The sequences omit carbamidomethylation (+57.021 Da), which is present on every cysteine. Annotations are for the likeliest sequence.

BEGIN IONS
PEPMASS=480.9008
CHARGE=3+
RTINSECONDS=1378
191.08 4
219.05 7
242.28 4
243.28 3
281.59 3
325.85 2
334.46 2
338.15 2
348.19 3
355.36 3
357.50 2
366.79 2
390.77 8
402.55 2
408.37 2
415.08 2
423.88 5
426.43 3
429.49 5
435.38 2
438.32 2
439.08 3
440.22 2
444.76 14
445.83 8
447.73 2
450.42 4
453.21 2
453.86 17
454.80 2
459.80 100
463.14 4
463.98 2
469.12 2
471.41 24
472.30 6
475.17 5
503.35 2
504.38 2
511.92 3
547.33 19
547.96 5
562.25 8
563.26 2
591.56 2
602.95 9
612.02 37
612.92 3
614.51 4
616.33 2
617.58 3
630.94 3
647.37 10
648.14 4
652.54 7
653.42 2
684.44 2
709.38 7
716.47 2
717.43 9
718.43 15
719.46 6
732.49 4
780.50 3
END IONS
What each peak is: 562.25: y4; 709.38: y5 +F; 780.50: y6 +A; 547.33: y9^2+ +ANK; 612.02: y10^2+ +E; 647.37: y11^2+ +A; 219.05: b2 +M[Oxidation]A; 348.19: b3 +E; 602.95: y10-H2O^2+; 191.08: a2; 563.26: y4 iso1
Ranking:
* M[Oxidation]AEANKAFSHYR - high
Formula: C62H93N19O19S | Mass error: +13.2 ppm

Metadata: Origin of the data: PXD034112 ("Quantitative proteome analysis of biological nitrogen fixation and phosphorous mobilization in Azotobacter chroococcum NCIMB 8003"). Sample details: organism: Azotobacter chroococcum; strain: NCIMB 8003; material: cells. Digestion was done with trypsin. The measurements used Orbitrap Fusion as the mass spectrometer and CID for fragmentation. Fragment masses are of low resolution, good to about 0.5 m/z.